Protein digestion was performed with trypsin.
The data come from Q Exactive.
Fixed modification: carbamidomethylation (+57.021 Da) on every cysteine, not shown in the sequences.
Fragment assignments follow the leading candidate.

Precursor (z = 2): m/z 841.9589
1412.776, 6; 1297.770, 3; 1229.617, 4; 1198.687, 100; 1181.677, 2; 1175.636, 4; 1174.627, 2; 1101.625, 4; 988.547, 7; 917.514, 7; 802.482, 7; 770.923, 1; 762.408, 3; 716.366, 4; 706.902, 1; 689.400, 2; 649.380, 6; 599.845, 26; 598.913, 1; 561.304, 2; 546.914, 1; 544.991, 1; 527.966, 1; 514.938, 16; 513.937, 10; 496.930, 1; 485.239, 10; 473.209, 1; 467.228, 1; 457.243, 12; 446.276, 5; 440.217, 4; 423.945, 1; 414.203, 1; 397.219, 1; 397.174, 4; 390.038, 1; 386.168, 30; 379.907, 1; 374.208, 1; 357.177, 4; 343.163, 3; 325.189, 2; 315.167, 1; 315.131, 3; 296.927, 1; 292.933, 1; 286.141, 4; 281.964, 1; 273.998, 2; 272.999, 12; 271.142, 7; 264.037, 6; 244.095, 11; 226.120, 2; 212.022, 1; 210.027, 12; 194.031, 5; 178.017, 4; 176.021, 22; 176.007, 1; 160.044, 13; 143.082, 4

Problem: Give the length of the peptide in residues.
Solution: Residues: 16.

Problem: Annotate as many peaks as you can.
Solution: y4 (446.276), y5 (561.304), y6 (689.400), y7 (802.482), y8 (917.514), y9 (988.547), y10 (1101.625), y11 (1198.687), y11^2 (599.845), y12 (1297.770), y12^2 (649.380), y13 (1412.776), y13^2 (706.902), y14^2 (770.923), b2 (143.082), b3 (271.142), b4 (386.168), b5 (485.239), y14-17^2 (762.408), b5-18 (467.228), a5 (457.243), int(QD) (244.095), int(AQD) (315.131), int(QDV) (343.163), int(AQDV) (414.203), int(QDVP) (440.217)

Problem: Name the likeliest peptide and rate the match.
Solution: AAQDVPLADLKDTVAR - 99%